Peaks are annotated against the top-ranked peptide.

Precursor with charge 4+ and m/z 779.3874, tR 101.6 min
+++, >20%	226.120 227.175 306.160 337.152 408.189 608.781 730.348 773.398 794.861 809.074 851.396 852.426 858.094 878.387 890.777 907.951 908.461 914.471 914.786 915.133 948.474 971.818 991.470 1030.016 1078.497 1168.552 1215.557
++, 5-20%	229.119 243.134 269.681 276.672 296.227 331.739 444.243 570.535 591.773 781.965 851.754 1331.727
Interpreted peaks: 306.160 = y2 | 878.387 = y7 | 991.470 = y8 | 1078.497 = y9 | 1215.557 = y10 | 730.348 = y12 2+ | 794.861 = y13 2+ | 851.396 = y14 2+ | 907.951 = y15 2+ | 890.777 = y22 3+ | 914.471 = y23 3+ | 971.818 = y25 3+ | 1168.552 = b11-H2O | 227.175 = int. IL | 229.119 = int. VE | 243.134 = int. EI | 908.461 = y15 2+ iso1
ID: EAATAVEQEKEILLEMIHSIQNSQDMR isolated at M+1
Match probability: 90%
Chemical formula: C130H217N37O47S2
Calculated mass: 3112.5169 Da
Matched intensity: 50%
Cleavages seen: 12 of 26
From protein: BAG family molecular chaperone regulator 2 (BAG2, O95816)
Protein positions: 44-70

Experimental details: Sample: Homo sapiens. Proteins were cut into peptides with trypsin. Fragmentation was done with HCD.